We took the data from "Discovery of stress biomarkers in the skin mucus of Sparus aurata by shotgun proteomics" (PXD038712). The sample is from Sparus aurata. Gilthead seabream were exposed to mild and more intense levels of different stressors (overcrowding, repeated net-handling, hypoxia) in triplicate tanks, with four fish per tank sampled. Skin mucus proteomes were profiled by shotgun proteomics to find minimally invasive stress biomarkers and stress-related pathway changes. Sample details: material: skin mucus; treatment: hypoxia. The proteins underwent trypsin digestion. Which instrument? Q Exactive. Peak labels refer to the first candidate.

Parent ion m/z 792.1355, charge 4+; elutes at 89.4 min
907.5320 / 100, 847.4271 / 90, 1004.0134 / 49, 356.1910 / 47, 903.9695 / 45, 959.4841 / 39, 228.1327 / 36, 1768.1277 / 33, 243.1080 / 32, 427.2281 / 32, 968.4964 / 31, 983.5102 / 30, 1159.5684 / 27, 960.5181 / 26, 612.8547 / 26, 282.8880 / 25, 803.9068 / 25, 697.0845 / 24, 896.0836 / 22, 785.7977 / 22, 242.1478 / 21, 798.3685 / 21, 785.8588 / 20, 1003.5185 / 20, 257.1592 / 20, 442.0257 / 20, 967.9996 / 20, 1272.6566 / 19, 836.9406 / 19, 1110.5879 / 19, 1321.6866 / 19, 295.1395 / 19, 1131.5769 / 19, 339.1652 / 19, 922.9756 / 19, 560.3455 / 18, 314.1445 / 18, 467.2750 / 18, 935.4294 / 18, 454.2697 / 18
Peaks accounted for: 983.5102 is y8 | 803.9068 is y14++ | 847.4271 is y15++ | 903.9695 is y16++ | 967.9996 is y17++ | 1003.5185 is y18++ | 228.1327 is b2 | 356.1910 is b3 | 427.2281 is b4 | 798.3685 is b7 | 257.1592 is y2-H2O | 959.4841 is y17-NH3++ | 339.1652 is b3-NH3 | 314.1445 is AQN internal | 968.4964 is y17++ M+1
Ranked matches:
* NLQAQNESM[+15.9949]QAQISSQATHVSHIEEIQK: fairly high
Formula: C130H213N41O49S | Monoisotopic mass: 3164.5157 Da | Explained intensity: 43% | Backbone bonds with an ion: 10 of 27 | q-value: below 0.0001 | Source protein: Kinectin 1 (KTN1, A0A671USX8) | Protein positions: 633-660 | Taxon: Sparus aurata | Precursor neutral mass: 3164.513 Da | Residues whose order the peaks leave open: N1-L2, Q5-E7, S8-Q10, S15-V20, S21-K28